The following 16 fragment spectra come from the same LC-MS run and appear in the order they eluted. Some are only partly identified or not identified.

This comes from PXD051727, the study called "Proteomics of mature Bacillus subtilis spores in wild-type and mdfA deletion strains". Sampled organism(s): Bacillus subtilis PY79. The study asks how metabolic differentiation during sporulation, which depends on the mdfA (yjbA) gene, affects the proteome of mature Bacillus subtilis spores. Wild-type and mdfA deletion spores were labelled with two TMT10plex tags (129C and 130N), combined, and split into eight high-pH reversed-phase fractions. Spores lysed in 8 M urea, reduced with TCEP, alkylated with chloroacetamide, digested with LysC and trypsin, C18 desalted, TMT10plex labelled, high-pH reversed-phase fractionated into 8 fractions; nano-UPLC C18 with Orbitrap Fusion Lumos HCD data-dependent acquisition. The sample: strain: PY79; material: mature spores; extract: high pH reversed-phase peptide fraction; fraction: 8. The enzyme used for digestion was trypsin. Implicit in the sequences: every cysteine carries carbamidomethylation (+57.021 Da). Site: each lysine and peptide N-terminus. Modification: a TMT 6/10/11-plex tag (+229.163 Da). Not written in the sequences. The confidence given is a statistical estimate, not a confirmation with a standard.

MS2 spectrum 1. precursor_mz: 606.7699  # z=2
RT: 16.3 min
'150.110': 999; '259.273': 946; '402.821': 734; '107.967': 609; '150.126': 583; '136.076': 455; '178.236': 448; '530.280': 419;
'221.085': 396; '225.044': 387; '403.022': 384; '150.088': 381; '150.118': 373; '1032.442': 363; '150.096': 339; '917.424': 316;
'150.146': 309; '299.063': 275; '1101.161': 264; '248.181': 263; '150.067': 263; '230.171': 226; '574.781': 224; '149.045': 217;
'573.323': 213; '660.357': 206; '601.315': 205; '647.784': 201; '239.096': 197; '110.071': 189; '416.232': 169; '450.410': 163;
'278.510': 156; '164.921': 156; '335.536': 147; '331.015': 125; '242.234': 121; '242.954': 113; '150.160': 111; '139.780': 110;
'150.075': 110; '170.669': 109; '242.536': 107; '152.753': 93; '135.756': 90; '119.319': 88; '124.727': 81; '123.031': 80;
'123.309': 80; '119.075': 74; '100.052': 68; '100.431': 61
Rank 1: GENASGGDNY
Posterior probability: 35%
Matched peaks:
ion	m/z
Y immonium	136.076
cleaved tag	230.171
b2	416.232
b3	530.280
a4	573.323
b4	601.315
b8	917.424

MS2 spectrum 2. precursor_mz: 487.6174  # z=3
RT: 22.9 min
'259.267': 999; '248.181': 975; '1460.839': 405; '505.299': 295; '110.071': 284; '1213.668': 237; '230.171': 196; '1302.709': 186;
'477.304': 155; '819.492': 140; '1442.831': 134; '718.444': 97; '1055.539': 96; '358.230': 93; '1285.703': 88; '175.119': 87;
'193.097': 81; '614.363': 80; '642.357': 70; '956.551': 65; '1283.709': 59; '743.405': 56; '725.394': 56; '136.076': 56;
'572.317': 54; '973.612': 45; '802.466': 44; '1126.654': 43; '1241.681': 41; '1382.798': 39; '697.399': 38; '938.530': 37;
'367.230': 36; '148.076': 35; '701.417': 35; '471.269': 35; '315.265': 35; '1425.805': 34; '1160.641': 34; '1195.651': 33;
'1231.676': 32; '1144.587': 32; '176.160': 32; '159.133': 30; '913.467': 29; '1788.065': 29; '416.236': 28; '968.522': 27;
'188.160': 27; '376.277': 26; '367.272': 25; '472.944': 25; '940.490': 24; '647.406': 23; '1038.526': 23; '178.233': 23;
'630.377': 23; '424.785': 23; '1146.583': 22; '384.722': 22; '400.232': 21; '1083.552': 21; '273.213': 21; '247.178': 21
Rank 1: none found

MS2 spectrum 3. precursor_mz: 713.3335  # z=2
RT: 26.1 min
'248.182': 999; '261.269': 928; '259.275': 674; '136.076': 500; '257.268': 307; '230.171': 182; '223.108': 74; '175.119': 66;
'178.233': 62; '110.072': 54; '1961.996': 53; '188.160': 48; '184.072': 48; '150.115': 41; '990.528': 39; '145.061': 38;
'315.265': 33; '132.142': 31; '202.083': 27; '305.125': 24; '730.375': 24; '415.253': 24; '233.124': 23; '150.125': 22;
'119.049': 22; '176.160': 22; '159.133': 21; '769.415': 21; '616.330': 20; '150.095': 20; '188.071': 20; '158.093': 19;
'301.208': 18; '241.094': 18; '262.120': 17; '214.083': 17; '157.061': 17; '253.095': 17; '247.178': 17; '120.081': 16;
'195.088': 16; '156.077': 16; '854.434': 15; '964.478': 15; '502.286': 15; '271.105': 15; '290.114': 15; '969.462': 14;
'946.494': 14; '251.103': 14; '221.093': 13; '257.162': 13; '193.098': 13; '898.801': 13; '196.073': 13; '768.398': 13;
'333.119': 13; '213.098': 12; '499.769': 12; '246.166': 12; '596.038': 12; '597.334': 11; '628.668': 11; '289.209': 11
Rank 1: unknown

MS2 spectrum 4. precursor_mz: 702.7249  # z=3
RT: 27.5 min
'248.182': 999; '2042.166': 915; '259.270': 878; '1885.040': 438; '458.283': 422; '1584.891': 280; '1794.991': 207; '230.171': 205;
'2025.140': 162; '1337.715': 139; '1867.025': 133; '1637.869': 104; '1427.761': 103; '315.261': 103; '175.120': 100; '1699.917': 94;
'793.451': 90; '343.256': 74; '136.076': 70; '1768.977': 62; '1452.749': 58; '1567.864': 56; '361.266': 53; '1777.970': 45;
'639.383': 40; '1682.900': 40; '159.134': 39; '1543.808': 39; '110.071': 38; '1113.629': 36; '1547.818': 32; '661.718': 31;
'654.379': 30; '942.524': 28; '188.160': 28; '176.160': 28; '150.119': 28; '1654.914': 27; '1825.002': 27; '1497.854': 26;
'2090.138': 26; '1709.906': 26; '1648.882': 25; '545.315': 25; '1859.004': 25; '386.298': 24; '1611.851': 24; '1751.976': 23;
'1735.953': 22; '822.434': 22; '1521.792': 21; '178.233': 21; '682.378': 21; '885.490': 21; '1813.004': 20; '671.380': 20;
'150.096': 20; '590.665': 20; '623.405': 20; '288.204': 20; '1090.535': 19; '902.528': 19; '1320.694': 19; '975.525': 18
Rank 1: no peptide assigned

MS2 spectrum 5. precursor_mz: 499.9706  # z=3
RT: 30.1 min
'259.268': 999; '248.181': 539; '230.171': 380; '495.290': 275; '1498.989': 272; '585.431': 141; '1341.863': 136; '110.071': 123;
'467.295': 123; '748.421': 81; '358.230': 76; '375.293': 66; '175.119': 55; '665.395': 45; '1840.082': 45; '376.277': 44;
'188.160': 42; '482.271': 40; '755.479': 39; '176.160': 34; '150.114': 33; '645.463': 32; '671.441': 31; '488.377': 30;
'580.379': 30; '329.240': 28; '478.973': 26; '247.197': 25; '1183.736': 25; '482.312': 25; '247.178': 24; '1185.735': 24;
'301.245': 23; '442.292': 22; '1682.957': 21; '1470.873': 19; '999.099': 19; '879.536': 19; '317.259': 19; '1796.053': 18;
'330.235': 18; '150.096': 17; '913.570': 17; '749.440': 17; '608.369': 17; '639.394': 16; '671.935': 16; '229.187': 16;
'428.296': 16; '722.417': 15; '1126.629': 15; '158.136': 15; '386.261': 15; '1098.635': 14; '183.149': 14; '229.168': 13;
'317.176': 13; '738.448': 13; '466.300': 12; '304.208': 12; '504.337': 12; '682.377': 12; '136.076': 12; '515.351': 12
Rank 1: unassigned

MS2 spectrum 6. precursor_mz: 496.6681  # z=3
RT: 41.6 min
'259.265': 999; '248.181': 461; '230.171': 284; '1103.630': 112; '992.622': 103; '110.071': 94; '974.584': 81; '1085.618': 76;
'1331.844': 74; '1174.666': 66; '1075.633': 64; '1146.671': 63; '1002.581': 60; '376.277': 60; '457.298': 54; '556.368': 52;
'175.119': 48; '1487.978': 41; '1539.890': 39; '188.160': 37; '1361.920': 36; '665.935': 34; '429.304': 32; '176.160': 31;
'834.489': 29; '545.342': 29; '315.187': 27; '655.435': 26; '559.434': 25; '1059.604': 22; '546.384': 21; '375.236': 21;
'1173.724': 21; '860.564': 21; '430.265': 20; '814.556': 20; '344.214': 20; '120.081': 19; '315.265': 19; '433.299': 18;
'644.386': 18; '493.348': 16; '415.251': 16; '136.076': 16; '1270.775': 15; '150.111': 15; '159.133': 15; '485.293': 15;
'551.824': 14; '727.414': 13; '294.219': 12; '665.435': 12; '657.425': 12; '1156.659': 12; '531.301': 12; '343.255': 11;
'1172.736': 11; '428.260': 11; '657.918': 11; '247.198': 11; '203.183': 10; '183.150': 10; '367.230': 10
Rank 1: KLNLQGK
Posterior probability: 35%
Matched peaks:
ion	m/z
cleaved tag	230.171
b1^2+	294.219
y1	376.277
y2	433.299
a1	559.434
y4-17	657.425
b3	814.556
p	1487.978

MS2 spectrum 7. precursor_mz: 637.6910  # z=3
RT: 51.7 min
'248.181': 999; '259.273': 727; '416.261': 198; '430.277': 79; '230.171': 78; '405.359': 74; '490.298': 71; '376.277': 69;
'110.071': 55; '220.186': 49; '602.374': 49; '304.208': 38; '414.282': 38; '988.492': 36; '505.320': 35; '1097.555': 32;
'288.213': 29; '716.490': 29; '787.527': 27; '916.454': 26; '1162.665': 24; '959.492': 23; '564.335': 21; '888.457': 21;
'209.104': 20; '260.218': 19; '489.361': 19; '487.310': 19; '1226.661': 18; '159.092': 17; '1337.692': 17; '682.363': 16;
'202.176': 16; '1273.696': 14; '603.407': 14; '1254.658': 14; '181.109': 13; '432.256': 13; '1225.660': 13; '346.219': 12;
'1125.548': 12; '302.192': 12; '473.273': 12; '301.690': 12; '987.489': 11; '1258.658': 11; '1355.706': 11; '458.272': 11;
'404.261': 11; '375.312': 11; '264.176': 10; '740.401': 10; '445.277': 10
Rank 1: GRLQFLMM[Oxidation]SPEK
Posterior probability: 35%
Alternatives: GRLQFLM[Oxidation]MSPEK (25%)
Too few site-determining ions to place the modification firmly.
Matched peaks for the first candidate:
ion	m/z
cleaved tag	230.171
y3^2+	301.690
y1	376.277
b5^2+	416.261
y2-18	487.310
y2	505.320
y3	602.374
y9-18	1337.692
y9	1355.706

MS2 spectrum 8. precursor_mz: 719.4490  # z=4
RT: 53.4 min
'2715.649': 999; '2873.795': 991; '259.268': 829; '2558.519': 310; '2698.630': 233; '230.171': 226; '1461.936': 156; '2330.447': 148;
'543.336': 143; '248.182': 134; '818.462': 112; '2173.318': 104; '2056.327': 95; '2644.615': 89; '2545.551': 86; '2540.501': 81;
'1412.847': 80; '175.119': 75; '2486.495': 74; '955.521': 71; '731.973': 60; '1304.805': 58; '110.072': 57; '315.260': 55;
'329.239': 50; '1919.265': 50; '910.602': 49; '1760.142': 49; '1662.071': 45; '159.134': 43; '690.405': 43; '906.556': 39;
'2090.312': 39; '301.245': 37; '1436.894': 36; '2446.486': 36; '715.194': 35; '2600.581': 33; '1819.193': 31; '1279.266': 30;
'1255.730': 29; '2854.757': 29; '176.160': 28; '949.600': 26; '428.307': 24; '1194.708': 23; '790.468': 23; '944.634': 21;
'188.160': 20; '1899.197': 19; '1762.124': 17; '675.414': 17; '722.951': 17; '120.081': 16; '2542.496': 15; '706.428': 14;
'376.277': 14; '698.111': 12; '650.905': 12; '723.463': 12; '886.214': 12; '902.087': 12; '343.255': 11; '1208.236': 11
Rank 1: no confident match

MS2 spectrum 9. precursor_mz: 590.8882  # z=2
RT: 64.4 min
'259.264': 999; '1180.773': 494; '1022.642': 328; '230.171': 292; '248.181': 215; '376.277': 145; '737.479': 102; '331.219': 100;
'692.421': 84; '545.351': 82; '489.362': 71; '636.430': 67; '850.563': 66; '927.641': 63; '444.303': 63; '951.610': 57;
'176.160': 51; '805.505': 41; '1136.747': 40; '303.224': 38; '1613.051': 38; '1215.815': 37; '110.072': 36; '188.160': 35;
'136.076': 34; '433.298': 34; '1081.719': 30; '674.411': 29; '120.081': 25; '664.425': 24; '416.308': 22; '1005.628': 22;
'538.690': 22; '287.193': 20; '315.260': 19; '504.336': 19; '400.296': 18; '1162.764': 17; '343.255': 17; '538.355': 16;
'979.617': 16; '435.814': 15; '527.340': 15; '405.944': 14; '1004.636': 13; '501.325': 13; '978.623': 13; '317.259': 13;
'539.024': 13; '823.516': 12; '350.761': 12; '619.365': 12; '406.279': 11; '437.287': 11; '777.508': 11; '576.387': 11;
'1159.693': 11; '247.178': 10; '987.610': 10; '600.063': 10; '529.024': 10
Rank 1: unknown

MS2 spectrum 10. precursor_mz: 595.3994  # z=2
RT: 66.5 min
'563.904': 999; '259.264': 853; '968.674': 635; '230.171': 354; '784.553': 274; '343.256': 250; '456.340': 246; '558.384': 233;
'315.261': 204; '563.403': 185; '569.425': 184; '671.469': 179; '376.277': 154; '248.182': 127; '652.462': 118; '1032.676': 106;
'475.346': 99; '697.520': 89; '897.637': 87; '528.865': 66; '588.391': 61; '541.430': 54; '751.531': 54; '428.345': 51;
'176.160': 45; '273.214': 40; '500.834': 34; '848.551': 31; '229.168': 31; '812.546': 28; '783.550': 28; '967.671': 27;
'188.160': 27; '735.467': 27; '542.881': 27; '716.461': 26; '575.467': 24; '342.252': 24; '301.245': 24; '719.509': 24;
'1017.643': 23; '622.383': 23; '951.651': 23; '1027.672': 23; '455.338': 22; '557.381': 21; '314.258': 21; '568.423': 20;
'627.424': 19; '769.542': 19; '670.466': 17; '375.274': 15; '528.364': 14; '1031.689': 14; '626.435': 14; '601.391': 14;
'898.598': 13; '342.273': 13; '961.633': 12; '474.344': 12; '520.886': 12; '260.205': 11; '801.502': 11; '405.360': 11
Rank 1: no reliable match

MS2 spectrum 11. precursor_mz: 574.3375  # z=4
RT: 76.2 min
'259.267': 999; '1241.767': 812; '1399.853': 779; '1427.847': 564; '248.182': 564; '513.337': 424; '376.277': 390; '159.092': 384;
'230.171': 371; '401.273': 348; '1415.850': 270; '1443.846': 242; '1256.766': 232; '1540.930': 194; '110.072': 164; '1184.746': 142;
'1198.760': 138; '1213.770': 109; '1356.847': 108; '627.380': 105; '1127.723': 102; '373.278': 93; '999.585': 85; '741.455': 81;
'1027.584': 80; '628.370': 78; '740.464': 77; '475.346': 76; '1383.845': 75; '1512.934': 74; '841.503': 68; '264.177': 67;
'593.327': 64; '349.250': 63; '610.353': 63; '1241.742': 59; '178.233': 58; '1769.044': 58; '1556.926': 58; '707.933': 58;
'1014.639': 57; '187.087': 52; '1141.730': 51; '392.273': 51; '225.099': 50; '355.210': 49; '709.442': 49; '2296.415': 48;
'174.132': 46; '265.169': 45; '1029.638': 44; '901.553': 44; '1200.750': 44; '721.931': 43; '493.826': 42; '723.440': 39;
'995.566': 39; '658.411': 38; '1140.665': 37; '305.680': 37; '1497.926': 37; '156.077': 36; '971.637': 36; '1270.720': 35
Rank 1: no peptide assigned

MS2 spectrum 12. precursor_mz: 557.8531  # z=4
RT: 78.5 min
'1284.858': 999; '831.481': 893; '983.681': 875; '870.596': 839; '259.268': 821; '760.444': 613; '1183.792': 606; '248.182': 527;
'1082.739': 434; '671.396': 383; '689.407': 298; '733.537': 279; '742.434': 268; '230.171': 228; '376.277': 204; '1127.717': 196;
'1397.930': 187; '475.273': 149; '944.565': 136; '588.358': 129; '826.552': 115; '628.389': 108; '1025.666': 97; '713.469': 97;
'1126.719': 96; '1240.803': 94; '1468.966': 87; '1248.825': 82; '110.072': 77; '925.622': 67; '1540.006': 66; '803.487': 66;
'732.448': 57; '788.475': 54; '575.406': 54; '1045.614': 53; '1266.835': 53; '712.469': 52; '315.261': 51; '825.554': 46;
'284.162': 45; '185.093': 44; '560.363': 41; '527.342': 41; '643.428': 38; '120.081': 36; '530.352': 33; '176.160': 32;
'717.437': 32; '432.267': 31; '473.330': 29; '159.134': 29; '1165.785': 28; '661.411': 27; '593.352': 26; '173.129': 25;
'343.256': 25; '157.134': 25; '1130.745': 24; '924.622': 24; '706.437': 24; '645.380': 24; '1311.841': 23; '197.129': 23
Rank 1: none found

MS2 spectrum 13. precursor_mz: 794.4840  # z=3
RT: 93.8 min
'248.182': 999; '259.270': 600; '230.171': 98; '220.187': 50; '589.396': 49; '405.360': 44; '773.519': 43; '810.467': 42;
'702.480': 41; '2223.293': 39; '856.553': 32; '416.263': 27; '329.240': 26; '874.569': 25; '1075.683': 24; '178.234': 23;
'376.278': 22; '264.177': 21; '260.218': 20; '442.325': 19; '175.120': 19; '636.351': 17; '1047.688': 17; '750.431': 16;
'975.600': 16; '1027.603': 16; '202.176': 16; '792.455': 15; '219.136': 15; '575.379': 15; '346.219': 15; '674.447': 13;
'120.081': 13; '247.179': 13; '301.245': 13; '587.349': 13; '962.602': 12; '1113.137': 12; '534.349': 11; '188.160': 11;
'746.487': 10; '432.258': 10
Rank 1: not identified

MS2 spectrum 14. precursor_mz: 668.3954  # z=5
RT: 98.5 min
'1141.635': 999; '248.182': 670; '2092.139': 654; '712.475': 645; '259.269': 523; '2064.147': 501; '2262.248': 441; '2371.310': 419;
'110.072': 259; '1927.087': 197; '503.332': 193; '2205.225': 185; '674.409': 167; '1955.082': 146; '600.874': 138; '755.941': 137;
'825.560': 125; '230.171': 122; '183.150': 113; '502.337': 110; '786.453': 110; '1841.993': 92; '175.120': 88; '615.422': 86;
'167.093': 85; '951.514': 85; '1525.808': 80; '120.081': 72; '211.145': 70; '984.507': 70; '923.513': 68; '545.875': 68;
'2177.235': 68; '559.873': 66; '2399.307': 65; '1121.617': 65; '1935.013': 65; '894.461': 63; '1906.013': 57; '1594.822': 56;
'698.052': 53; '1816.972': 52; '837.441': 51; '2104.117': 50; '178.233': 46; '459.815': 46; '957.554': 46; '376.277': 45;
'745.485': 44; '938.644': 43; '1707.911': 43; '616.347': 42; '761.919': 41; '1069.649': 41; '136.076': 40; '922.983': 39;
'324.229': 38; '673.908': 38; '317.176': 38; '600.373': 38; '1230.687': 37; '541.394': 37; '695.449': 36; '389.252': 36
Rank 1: no confident match

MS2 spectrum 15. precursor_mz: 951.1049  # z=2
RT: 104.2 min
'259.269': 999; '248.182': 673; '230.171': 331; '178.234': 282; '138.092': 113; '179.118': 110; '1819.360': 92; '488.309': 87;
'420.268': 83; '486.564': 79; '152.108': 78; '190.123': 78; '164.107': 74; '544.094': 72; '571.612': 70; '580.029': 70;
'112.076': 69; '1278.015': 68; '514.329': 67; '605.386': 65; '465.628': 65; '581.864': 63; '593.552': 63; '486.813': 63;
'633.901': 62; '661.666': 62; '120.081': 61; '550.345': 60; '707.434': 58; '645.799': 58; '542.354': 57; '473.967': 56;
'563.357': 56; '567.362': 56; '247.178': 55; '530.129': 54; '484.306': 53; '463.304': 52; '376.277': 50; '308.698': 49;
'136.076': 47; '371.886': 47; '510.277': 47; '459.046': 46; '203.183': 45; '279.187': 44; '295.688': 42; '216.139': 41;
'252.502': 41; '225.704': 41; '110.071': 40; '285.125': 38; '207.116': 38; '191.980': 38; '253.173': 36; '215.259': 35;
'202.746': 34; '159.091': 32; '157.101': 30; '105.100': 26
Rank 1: none found

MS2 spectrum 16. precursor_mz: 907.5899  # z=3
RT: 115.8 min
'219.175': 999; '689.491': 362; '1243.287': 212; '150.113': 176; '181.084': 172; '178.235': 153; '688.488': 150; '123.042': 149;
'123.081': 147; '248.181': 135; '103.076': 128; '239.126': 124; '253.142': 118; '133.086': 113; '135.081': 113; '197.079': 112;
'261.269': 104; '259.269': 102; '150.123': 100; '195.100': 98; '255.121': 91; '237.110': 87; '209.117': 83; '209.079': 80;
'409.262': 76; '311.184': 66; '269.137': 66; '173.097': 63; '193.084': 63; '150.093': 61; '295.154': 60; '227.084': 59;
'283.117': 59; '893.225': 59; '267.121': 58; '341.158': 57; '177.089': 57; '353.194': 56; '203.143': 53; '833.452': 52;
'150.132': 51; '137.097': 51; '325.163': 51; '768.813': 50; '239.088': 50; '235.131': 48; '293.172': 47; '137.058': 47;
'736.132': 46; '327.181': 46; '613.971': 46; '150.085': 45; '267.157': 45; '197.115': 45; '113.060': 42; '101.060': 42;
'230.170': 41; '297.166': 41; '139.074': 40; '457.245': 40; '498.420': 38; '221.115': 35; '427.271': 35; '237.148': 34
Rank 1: no reliable match